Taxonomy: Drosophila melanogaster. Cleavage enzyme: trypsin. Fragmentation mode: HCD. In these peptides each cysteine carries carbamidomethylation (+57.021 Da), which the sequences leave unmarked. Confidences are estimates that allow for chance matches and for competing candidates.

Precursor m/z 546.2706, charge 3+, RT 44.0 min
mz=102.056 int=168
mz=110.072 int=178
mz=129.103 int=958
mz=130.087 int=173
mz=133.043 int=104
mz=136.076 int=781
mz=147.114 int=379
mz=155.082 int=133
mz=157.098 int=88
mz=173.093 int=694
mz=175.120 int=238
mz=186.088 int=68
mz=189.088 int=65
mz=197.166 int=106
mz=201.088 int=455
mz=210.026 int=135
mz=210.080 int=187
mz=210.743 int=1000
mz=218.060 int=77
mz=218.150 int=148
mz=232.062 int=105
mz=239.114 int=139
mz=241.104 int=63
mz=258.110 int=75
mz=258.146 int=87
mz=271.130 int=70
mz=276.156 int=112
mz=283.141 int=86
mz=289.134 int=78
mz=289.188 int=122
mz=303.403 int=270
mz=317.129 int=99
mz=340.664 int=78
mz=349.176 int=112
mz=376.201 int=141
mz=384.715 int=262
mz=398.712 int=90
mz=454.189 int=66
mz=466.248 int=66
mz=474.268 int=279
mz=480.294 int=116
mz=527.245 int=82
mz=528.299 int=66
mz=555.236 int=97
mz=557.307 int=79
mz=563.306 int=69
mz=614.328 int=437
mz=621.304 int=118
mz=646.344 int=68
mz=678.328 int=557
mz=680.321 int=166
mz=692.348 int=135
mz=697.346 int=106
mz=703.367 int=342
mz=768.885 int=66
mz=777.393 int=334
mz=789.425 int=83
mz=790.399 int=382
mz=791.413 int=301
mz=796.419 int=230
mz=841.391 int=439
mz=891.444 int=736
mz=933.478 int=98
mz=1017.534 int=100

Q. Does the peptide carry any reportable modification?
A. Modified: yes (oxidation on M10).

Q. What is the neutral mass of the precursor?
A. A neutral mass of 1635.790 Da follows from (m/z − 1.00728) × 3.

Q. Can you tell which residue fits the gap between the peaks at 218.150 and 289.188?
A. Observed 71.038, residue mass 71.037, matched to alanine (A).

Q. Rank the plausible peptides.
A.
- KITHCGVYGM[Oxidation]GQAAK (high)

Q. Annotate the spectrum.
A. 110.07 [immonium H]; 129.10 [y_1-H2O+]; 130.09 [y_1-NH3+]; 133.04 [immonium C(cam)]; 136.08 [immonium Y]; 147.11 [y_1+]; 218.15 [y_2+]; 289.19 [y_3+]; 317.13 [int(CGV)]; 340.66 [b_6-NH3++]; 349.18 [b_6++]; 398.71 [b_7++]; 454.19 [int(HCGV)]; 474.27 [y_5+]; 480.29 [b_4+]; 557.31 [y_6-CH4SO+]; 614.33 [y_7-CH4SO+]; 621.30 [y_6+]; 678.33 [y_7+]; 680.32 [b_6-NH3+]; 697.35 [b_6+]; 777.39 [y_8-CH4SO+]; 796.42 [b_7+]; 841.39 [y_8+]; 933.48 [y_10-CH4SO+]